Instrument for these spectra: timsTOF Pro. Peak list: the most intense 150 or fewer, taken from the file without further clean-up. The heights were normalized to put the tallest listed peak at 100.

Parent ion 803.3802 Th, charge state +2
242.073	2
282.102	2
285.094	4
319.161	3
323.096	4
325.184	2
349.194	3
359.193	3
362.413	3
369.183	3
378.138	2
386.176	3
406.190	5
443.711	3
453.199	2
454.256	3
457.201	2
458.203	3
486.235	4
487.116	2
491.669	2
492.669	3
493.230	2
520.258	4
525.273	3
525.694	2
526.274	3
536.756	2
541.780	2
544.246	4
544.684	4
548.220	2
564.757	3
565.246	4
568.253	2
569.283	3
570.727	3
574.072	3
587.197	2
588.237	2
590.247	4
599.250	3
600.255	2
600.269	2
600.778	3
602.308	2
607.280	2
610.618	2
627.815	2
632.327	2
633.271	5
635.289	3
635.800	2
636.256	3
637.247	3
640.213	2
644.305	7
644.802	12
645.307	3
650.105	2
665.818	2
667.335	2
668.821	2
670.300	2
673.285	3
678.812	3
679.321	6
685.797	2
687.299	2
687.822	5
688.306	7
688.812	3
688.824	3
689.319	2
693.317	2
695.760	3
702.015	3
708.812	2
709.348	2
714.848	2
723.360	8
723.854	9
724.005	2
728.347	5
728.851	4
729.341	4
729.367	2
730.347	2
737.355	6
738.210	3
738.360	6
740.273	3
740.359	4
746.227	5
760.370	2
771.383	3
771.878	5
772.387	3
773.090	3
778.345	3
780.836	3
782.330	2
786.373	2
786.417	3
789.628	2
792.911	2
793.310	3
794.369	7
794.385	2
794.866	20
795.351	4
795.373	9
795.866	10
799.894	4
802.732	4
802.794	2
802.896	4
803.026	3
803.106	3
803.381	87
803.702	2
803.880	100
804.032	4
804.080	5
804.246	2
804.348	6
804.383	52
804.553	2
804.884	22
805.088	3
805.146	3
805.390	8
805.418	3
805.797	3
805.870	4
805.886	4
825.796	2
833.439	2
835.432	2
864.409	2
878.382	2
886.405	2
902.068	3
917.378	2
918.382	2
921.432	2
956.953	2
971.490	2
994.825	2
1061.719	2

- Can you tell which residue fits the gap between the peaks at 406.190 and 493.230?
  The interval measures 87.040 and matches serine (S), residue mass 87.032.

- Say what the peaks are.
  y3 (319.161), y4 (406.190), b8 2+ (443.711), y5 (493.230), y6-NH3 (590.247), b5 (599.250), b11 2+ (600.778), y6 (607.280), b12-H2O 2+ (635.289), b12-NH3 2+ (635.800), b12 2+ (644.305), b13-H2O 2+ (678.812), b13-NH3 2+ (679.321), b13 2+ (687.822), b14-H2O 2+ (728.347), b14-H2O 2+ M+1 (728.851), b14 2+ (737.355), prec-CH4SO 2+ (771.383), prec-CH4SO 2+ M+1 (771.878), prec-CH4SO 2+ M+2 (772.387), prec-H2O 2+ (794.369), prec-NH3 2+ (794.866), prec-NH3 2+ M+1 (795.373), prec 2+ (803.381), prec 2+ M+1 (803.880), y8 (833.439), b8 (886.405)

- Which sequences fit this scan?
  HM[Oxidation]KEGSSIINSSSVN
Assignment confidence: 98%

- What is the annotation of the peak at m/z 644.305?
  m/z 644.305 is assigned as b12 2+, that is, the first 12 residues (HMKEGSSIINSS), charge 2+.